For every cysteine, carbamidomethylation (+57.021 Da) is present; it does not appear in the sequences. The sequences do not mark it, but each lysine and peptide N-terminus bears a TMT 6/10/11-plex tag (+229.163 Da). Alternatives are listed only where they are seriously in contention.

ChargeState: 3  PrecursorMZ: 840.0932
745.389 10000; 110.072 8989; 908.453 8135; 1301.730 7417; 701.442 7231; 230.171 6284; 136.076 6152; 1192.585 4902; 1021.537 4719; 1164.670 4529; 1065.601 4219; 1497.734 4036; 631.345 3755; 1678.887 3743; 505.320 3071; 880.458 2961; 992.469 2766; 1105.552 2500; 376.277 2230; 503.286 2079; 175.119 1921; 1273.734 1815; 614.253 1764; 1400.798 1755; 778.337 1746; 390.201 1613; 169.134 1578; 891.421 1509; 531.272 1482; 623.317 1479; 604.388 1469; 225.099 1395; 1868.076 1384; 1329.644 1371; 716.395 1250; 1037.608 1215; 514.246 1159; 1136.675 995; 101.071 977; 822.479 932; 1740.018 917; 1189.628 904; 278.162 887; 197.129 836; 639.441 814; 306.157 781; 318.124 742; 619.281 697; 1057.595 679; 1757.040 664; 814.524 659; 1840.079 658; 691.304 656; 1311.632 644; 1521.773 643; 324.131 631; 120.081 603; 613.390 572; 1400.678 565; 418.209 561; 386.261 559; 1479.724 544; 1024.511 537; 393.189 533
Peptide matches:
  CLQNYIPAHSLTLSCPVCR (confidence 0.99)
Elemental formula: C105[13C]4H177N30[15N]O31S3
Backbone bonds with an ion: 16 of 18
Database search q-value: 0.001
Source protein: Tripartite motif-containing protein 2 (TRIM2, Q9C040)
Position in protein: 46-64
Protein's organism: Homo sapiens
Order not shown by the fragments: P16-C18
Peak assignments:
745.389	b4
110.072	immonium H
908.453	b5
230.171	intact tag
136.076	immonium Y
1192.585	y10
1021.537	b6
1497.734	y13
631.345	b3
880.458	a5
992.469	y8
1105.552	y9
503.286	b2
175.119	y1
778.337	y6
390.201	b1
169.134	int. PV-CO
891.421	y7
531.272	y4
225.099	int. HS
1329.644	y11
514.246	y4-NH3
101.071	immonium Q
1189.628	b8
197.129	int. PV
306.157	int. PAH
318.124	y2-NH3
691.304	y5
1311.632	y11-H2O
1400.678	y12
1479.724	y13-H2O
393.189	int. PAHS

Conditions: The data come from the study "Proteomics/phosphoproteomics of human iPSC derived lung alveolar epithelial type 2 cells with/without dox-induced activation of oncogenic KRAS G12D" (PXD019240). This one is from Homo sapiens. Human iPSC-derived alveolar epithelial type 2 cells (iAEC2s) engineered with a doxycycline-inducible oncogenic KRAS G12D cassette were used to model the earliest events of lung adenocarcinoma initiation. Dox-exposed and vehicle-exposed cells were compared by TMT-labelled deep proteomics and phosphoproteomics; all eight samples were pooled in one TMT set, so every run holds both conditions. Conditions of this sample: strain: iPSC line with NKX2-1 GFP and SFTPC tdTomato reporters; material: iPSC-derived alveolar epithelial type 2 cells; genotype: doxycycline-inducible KRAS G12D in AAVS1; extract: whole proteome; tmt mix: doxycycline vs vehicle. Enzymatic digestion was performed using trypsin. The spectra were recorded on Q Exactive HF-X. Processing: isotope clusters collapsed and converted to charge 1; other peaks left as measured.